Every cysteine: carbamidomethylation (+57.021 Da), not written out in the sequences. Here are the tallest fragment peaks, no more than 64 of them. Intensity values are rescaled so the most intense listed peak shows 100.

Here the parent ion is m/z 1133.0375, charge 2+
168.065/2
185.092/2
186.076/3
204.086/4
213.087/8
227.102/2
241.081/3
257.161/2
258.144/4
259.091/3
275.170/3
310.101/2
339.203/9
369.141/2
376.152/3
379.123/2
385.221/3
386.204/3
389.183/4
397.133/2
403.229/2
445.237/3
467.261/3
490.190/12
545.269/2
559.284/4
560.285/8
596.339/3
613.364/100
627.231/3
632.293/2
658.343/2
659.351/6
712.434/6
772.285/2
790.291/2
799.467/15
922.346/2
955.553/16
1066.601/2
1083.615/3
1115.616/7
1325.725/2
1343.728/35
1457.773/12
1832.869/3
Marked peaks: y2 +QK 275.170, y3 +Q 403.229, y5 +PL 613.364, y6 +V 712.434, y7 +S 799.467, y9 +GV 955.553, y10 +Q 1083.615, y12 +PY 1343.728, y13 +N 1457.773, b2 +EE 259.091, b8 922.346, y2-H2O 257.161, y2-NH3 258.144, y3-H2O 385.221, y3-NH3 386.204, y5-NH3 596.339, y12-H2O 1325.725, b2-H2O 241.081, b6-H2O 627.231, b7-H2O 790.291, SP internal 185.092, PD internal 213.087, PLQ internal 339.203, PDY internal 376.152, PYQ internal 389.183, PLQQ internal 467.261, PDYN internal 490.190, PYQGV internal 545.269
Best match: EESSPDYNPYQGVSVPLQQK, 0.99
Modified residues: none
Chemical formula: C99H149N25O36
Monoisotopic mass: 2264.0597 Da
Mass error: +0.3 ppm
Bonds covered: 10 of 19
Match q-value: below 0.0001

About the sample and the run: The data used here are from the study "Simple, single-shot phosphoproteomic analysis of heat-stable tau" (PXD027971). Organisms in this study: Macaca mulatta and Rattus norvegicus. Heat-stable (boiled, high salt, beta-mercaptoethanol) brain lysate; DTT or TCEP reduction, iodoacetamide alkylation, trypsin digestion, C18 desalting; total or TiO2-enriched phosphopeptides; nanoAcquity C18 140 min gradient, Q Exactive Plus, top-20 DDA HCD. Recorded for this sample: material: dorsolateral prefrontal cortex; time: 15.5 years of age; age group: young; extract: heat-stable fraction, total lysate (unenriched). Protease used: trypsin.